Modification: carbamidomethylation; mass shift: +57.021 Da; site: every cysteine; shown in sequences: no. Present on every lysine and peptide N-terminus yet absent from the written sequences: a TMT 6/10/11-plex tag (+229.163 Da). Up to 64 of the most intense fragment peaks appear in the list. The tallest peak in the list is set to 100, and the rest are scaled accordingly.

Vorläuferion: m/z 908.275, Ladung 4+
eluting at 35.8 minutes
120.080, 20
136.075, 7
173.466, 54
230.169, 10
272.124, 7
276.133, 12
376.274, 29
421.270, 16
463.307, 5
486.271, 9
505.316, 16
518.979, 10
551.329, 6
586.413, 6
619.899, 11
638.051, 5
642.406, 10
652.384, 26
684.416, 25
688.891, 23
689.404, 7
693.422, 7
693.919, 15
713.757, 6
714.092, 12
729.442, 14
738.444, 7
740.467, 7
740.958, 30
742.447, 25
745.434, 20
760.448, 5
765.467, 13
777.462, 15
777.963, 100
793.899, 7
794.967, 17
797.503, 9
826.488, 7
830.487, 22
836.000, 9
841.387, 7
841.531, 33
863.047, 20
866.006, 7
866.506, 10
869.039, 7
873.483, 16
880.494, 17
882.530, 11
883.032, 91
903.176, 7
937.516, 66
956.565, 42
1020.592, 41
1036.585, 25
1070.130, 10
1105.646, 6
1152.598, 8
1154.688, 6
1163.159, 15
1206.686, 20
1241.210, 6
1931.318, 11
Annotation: 120.080 imm F, 230.169 tag ion, 272.124 int(AEA), 276.133 int(FQ), 376.274 y1, 486.271 int(PIFQ), 505.316 y2, 642.406 b8^2, 652.384 y3, 742.447 b10^2, 765.467 y4, 777.963 b11^2, 826.488 b12^2, 880.494 y5, 883.032 b13^2, 937.516 y6, 956.565 b14^2, 1020.592 b15^2, 1036.585 y7, 1070.130 b16^2, 1105.646 b17^2, 1163.159 b18^2, 1206.686 y9, 1241.210 b20^2
Likeliest peptide: VIAAINKDAEAPIFQVADVGLVGDLFEK
Posterior probability: 99%
PTMs: only the fixed ones; Share of listed intensity explained: 55%; Backbone bonds with an ion: 19 of 27; Measured neutral mass: 3629.071 Da

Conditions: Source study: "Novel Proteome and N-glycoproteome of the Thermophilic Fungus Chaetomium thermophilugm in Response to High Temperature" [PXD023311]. Species sampled: Thermochaetoides thermophila. Experimental condition: strain: CGMCC 3.17990; material: mycelium; medium: CCM medium; time: 3 days growth; temperature: 30, 50 and 55 °C mixed in one TMT set; fraction: 11. Proteolysis was carried out with trypsin. The fragmentation method was HCD, and the measurements were made on Q Exactive Plus.